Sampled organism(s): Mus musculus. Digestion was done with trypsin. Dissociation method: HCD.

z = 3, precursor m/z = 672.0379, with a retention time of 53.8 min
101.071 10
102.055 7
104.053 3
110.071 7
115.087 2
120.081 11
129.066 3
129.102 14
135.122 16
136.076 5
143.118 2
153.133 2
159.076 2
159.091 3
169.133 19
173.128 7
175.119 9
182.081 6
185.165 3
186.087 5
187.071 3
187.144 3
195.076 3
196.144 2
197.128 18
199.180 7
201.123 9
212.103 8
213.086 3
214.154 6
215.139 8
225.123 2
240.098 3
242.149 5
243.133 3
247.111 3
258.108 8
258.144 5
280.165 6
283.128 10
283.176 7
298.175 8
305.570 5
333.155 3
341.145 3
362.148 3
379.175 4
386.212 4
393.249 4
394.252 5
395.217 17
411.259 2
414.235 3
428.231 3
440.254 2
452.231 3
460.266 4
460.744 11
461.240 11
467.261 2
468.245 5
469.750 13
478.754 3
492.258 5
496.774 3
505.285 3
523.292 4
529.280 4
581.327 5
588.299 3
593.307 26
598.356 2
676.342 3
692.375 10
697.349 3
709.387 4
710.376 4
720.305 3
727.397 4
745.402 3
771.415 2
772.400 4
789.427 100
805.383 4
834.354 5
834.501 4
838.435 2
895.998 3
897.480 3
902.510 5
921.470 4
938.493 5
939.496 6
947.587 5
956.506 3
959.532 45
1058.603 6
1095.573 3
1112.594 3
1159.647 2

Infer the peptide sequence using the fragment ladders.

Neutral mass 2013.092 Da (precursor m/z 672.0379, 3+).

Start at 19.018 (water plus a proton) and follow the y series from the C-terminus:
y1 175.119: +156.101 = R
y3 379.175: +204.056 = a gap (could be G + M(+15.99), in either order)
y4 492.258: +113.083 = L/I
y5 593.307: +101.049 = T
y6 692.375: +99.068 = V
y7 789.427: +97.052 = P
y8 902.510: +113.083 = L/I
y9 959.532: +57.022 = G
y10 1058.603: +99.071 = V
y11 1159.647: +101.044 = T
Spacing between the final y ion and MH+: 854.45 = an unassigned stretch

b ladder (N-terminus first), start = proton (1.007):
b2 242.149: +241.142 = a gap (could be L/I + Q, in either order)
b? 598.356: +356.207 = an unassigned stretch
b? 727.397: +129.041 = E
b? 956.506: +229.109 = a gap (could be Q + T, in either order)
b? 1112.594: +156.088 = a gap (could be R, or G + V, in either order)

Joining the ladders at b 727.397 and y 1159.647: 128.06 = Q

These singly charged ions give only part of the sequence: {241.142}{356.207}EQTVGLPVTL{204.056}R. I and L are not distinguished.

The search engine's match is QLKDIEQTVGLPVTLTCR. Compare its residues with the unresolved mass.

- QL: calculated 241.143, observed 241.142
- KDI: calculated 356.206, observed 356.207
- TC: calculated 204.057, observed 204.056
Whole peptide: calculated 2013.093 Da, measured 2013.092.

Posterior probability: 99%
Assignments:
101.07  a1
102.06  imm(E)
169.13  PV-CO internal
173.13  TV-CO internal
175.12  y1
187.14  TL-CO internal
197.13  PV internal
201.12  TV internal
214.15  a2
215.14  TL internal
225.12  b2-NH3
240.10  EQ-H2O internal
242.15  b2
243.13  IE internal
258.11  EQ internal
258.14  TVG internal
280.17  PVT-H2O internal
298.18  PVT internal
362.15  y3-NH3
379.18  y3
386.21  y7-H2O++
395.22  y7++
411.26  LPVT internal
428.23  b7++
467.26  b4-H2O
468.25  b4-NH3
469.75  b8-H2O++
478.75  b8++
492.26  y4
581.33  b5-NH3
593.31  y5
598.36  b5
692.38  y6
709.39  b6-H2O
710.38  b6-NH3
727.40  b6
771.42  y7-H2O
772.40  y7-NH3
789.43  y7
838.44  b7-NH3
902.51  y8
938.49  b8-H2O
956.51  b8
959.53  y9
1058.60  y10
1095.57  b10-NH3
1112.59  b10
1159.65  y11